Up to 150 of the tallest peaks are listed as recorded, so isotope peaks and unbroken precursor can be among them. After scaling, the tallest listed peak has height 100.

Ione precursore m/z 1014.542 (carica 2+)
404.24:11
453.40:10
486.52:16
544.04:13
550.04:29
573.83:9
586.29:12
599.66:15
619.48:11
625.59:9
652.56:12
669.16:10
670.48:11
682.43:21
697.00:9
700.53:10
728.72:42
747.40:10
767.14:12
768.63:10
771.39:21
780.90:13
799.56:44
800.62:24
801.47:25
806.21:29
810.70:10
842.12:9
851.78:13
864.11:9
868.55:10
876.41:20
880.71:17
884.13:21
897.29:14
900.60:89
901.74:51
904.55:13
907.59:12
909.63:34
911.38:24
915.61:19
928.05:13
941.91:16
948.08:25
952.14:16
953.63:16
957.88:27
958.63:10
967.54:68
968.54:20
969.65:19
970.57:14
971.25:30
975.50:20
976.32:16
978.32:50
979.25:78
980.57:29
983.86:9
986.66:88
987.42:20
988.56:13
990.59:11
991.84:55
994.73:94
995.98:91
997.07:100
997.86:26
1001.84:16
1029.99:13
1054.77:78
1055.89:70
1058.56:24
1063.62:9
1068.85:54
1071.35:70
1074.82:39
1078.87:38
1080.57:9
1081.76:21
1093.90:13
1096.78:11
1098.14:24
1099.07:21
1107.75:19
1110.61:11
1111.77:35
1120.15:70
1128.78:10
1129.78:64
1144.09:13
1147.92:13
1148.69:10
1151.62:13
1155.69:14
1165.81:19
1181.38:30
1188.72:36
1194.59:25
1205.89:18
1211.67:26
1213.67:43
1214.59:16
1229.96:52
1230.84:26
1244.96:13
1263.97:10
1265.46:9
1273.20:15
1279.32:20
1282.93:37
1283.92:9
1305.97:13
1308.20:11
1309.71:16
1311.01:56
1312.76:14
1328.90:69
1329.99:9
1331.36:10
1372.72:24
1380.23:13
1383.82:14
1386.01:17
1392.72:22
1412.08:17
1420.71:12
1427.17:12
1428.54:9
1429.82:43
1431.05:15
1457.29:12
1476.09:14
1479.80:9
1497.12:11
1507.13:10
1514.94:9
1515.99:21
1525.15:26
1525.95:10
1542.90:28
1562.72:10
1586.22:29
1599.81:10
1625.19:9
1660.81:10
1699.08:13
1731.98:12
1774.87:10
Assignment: EEALASVVDTLTAELPLEK
Estimated confidence: strong
Could also be: none
PTMs: none
Calculated monoisotopic mass: 2027.0674 Da
Intensity explained: 15%
Cleavages seen: 7 of 18
Neutral mass: 2027.069 Da
Ions assigned:
y4+ 486.52
y5+ 599.66
b7-H2O+ 682.43
b7+ 700.53
y6+ 728.72
y7+ or b8+ 799.56
y8+ 900.60
y8+ isotope 901.74
y10-H2O+ 1096.78
b11+ 1128.78
y11+ or b12+ 1229.96
y12+ 1328.90
y12+ isotope 1329.99
b14+ 1429.82
y14+ 1514.94
b15+ 1542.90
y16+ 1699.08

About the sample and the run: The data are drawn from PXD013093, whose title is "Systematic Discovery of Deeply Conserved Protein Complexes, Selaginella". Sample from Selaginella moellendorffii. The sample: run type: fraction series; material: green tissue; extract: native protein extract, size exclusion chromatography; fraction: SEC fraction 03. Cleaved with trypsin. The peptides were measured on Orbitrap Fusion Lumos. The fragment scans are low resolution (about ±0.5 m/z).